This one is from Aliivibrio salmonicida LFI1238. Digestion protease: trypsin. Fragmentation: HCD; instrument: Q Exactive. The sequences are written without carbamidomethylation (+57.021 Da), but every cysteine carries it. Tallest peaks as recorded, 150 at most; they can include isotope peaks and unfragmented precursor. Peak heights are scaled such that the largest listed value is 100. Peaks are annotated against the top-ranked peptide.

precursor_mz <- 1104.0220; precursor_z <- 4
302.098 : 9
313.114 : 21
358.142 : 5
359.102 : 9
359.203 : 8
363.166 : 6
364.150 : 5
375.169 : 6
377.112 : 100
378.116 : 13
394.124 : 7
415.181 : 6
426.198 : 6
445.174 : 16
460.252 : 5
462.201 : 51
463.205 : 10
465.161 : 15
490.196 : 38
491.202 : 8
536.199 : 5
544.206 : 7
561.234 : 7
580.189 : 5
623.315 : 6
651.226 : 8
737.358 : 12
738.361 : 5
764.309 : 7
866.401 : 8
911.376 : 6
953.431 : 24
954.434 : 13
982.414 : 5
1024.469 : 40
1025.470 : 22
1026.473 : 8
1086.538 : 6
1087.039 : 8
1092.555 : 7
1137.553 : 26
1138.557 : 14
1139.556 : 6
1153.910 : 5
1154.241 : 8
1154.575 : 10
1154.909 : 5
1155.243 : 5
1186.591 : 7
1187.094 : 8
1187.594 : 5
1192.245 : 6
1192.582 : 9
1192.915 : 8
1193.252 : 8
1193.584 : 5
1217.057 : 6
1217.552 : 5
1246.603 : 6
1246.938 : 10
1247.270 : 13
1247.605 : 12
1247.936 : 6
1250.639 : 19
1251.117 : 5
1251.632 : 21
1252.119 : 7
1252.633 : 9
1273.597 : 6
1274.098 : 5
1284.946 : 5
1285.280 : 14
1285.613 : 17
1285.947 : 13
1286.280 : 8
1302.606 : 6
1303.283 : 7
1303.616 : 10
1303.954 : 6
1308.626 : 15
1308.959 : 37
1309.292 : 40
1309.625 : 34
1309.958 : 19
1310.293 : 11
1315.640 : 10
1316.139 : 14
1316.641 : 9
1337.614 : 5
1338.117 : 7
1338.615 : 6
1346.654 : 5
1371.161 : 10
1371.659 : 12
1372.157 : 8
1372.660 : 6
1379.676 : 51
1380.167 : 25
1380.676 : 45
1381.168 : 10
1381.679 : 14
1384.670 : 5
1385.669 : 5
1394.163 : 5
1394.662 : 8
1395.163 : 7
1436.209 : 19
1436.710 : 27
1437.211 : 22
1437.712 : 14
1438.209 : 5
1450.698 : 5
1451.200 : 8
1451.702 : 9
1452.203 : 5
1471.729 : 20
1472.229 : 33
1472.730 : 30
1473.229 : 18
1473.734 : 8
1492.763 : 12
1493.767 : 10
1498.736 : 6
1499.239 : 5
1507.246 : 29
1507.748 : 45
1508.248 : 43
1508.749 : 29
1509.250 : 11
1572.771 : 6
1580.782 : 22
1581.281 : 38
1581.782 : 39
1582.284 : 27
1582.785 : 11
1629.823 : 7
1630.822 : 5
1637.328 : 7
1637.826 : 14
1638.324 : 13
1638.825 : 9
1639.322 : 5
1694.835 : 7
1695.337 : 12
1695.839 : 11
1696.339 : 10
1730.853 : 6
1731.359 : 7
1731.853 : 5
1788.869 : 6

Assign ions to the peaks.
377.112: b3, 1379.676: y12, 462.201: a4, 1380.676: y12 M+1, 1507.748: y26++ M+1, 1508.248: y26++ M+2, 1309.292: y34+++ M+2, 1024.469: y9, 1581.782: y27++ M+2, 1581.281: y27++ M+1, 490.196: b4, 1308.959: y34+++ M+1, 1309.625: y34+++ M+3, 1472.229: y25++ M+1, 1472.730: y25++ M+2, 1507.246: y26++, 1508.749: y26++ M+3, 1582.284: y27++ M+3, 1436.710: y24++ M+1, 1137.553: y10, 953.431: y8, 1437.211: y24++ M+2, 1025.470: y9 M+1, 1580.782: y27++, 313.114: b3-CH4SO, 1251.632: y11 M+1, 1471.729: y25++, 1436.209: y24++, 1250.639: y11, 1473.229: y25++ M+3, 1285.613: y33+++ M+2, 1308.626: y34+++, 465.161: internal-ADYD, 1381.679: y12 M+2, 1637.826: y28++ M+1, 1285.280: y33+++ M+1, 1138.557: y10 M+1, 1316.139: y22++ M+1, 1437.712: y24++ M+3, 378.116: b3 M+1, 1285.947: y33+++ M+3, 1638.324: y28++ M+2, 1247.270: y32+++ M+2, 954.434: y8 M+1, 1695.337: y29++ M+1, 737.358: y6, 1371.659: y23-NH3++ M+1, 1247.605: y32+++ M+3, 1492.763: y13, 1695.839: y29++ M+2, 1493.767: y13 M+1, 1154.575: y30+++ M+2, 463.205: a4 M+1, 1246.938: y32+++ M+1, 1696.339: y29++ M+3, 1371.161: y23-NH3++, 1315.640: y22++, 359.102: b3-H2O, 1638.825: y28++ M+3, 1316.641: y22++ M+2, 1192.582: y31+++ M+1, 1252.633: y11 M+2, 302.098: internal-DAD, 1087.039: y18++ M+1, 1193.252: y31+++ M+3, 359.203: y3, 1192.915: y31+++ M+2, 1154.241: y30+++ M+1, 491.202: b4 M+1, 1372.157: y23-NH3++ M+2, 866.401: y7, 1026.473: y9 M+2, 1187.094: y20++ M+1, 1186.591: y20++, 561.234: b5, 544.206: b5-NH3, 1637.328: y28++, 1694.835: y29++, 1629.823: y14, 394.124: internal-DYD, 1086.538: y18++, 1246.603: y32+++, 1372.660: y23-NH3++ M+3, 1498.736: y26-NH3++, 1192.245: y31+++, 375.169: internal-M(+15.99)NI, 1139.556: y10 M+2, 426.198: b4-CH4SO, 415.181: internal-DADL, 623.315: y5, 1154.909: y30+++ M+3, 1284.946: y33+++, 1499.239: y26-NH3++ M+1, 738.361: y6 M+1, 460.252: y4, 1251.117: y21++, 1630.822: y14 M+1, 1187.594: y20++ M+2, 1153.910: y30+++

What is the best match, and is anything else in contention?
  DM(+15.99)NIADYDADLFAAIQEETVRQEEHIELIASENYTSPR [almost certain]